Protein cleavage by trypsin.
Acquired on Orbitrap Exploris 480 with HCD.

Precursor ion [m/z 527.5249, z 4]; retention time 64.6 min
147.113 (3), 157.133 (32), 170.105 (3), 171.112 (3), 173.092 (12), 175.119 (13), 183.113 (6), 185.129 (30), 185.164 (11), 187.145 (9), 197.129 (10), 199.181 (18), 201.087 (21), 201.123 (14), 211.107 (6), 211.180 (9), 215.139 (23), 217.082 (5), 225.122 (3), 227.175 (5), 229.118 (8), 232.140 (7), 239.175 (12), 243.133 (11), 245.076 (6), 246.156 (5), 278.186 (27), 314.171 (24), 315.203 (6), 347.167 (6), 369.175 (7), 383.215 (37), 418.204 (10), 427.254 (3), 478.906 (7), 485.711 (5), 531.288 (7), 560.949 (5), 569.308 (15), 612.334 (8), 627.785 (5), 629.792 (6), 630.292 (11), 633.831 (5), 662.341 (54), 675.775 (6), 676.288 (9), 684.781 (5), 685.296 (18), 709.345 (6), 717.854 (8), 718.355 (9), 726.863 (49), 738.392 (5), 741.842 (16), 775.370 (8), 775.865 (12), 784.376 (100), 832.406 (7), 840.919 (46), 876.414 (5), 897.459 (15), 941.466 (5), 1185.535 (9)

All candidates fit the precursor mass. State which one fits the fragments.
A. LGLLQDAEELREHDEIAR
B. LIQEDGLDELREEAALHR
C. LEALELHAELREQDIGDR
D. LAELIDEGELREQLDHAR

Option D. Matched b and y ions stand at 3 for A, 3 for B, 8 for C and 14 for D.

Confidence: confident
Peak assignments:
- a2, 157.133
- AE-28 internal, 173.092
- y1, 175.119
- b2, 185.129
- LI-28 internal, 199.181
- AE internal, 201.087
- ID-28 internal, 201.123
- EL-28 internal, 215.139
- DE-28 internal, 217.082
- EL-18 internal, 225.122
- LI internal, 227.175
- ID internal, 229.118
- EL internal, 243.133
- DE internal, 245.076
- y2, 246.156
- b3, 314.171
- y3, 383.215
- b4, 427.254
- y14^3+, 560.949
- y9^2+, 569.308
- y10^2+, 633.831
- y11^2+, 662.341
- y12-18^2+, 717.854
- y12-17^2+, 718.355
- y12^2+, 726.863
- y13-18^2+, 775.370
- y13-17^2+, 775.865
- y13^2+, 784.376
- y14-17^2+, 832.406
- y14^2+, 840.919
- y15^2+, 897.459